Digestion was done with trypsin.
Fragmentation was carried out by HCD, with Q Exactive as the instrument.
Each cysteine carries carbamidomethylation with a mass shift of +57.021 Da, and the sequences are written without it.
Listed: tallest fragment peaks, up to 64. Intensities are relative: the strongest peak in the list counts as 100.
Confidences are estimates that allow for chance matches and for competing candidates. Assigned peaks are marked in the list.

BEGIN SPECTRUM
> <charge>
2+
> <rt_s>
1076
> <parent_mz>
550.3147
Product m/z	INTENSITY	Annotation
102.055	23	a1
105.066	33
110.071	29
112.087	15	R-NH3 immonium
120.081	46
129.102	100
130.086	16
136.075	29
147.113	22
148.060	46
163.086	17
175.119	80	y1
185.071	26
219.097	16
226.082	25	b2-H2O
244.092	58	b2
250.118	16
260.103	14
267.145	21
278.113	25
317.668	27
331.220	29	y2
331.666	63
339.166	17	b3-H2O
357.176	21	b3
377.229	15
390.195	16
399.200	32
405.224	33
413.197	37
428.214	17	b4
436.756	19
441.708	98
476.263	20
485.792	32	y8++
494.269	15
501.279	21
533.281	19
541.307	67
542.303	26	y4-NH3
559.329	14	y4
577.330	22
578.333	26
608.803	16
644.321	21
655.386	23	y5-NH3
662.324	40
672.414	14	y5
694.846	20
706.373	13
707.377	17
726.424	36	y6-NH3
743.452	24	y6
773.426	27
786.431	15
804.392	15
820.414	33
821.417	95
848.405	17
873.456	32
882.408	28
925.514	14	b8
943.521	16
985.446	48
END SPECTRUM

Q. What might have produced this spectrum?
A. ENIAIVERR
Posterior probability: 99%
Alternatives: -

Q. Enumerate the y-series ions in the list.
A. y1, y2, y4, y5, y6 and y8.